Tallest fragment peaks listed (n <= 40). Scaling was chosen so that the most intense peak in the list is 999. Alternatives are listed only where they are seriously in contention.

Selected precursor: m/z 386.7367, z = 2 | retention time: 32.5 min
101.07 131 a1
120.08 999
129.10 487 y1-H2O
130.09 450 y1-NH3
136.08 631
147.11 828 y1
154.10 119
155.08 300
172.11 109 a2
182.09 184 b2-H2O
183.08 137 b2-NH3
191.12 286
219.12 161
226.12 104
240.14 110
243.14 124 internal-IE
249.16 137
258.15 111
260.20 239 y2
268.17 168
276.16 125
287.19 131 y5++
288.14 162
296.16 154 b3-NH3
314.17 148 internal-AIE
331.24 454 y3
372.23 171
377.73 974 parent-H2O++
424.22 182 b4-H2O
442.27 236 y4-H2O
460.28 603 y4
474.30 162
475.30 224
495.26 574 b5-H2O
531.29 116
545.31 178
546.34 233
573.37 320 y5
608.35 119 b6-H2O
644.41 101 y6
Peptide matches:
* QAIEALK	near certain, 99%
Mods: none | Matched intensity: 60% | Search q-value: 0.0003 | Order not fixed by the main ion series: none

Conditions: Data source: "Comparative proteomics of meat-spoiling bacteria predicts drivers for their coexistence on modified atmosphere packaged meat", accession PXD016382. The sample: material: bacterial cells; medium: meat simulation medium; time: exponential growth phase. enzyme=trypsin. Spectra were acquired by HCD fragmentation; the instrument was Q Exactive HF-X.